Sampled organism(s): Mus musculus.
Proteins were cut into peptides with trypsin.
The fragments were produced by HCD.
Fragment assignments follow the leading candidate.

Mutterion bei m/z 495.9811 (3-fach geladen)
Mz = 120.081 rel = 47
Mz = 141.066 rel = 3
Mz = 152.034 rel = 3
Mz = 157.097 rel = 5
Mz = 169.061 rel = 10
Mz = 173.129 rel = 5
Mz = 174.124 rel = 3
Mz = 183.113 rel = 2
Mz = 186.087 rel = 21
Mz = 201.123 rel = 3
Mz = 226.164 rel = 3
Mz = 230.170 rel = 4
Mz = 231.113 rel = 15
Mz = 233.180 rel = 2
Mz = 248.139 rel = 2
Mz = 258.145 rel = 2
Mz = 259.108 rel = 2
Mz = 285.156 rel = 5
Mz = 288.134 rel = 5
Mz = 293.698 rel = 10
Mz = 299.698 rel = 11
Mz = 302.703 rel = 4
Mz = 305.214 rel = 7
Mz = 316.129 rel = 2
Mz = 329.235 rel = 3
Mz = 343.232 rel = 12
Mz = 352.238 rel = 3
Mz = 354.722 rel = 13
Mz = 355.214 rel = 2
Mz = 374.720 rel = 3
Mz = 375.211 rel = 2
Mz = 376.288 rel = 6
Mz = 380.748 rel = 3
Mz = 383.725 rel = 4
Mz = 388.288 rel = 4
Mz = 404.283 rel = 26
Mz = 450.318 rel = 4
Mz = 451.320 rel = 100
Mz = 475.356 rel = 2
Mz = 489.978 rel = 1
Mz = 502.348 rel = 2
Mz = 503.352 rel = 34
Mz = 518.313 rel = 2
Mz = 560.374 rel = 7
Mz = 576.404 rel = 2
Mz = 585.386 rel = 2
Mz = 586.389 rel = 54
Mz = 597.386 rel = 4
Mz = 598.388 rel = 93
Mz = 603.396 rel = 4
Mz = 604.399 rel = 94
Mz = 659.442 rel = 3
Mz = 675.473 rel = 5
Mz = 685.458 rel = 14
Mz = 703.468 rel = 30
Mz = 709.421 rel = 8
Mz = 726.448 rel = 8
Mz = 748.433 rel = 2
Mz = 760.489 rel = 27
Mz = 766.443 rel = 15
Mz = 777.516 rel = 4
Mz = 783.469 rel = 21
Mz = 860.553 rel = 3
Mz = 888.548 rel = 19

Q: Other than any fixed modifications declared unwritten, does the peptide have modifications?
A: Yes - a TMTpro tag on the N-terminus and a TMTpro tag on K8.

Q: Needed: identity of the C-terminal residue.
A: Lysine (K)

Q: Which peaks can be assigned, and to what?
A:
451.320,y1
226.164,y1^2
598.388,y2
299.698,y2^2
726.448,y3
783.469,y4
404.283,b1
503.352,b2
604.399,b3
703.468,b4
760.489,b5
888.548,b6
709.421,y3-17
355.214,y3-17^2
766.443,y4-17
383.725,y4-17^2
586.389,b3-18
685.458,b4-18
376.288,a1
475.356,a2
576.404,a3
675.473,a4
860.553,a6
489.978,precursor-18^3
157.097,internal-VG
173.129,internal-VT-28
183.113,internal-VT-18
186.087,internal-GQ
201.123,internal-VT
258.145,internal-TVG
285.156,internal-VGQ
120.081,F immonium
305.214,whole tag

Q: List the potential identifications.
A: [TMTpro]-VVTVGQFK[TMTpro]
Assignment confidence: 99%

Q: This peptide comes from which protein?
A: Vacuolar protein sorting-associated protein 29 (Vps29, Q9QZ88), residues 74 to 81.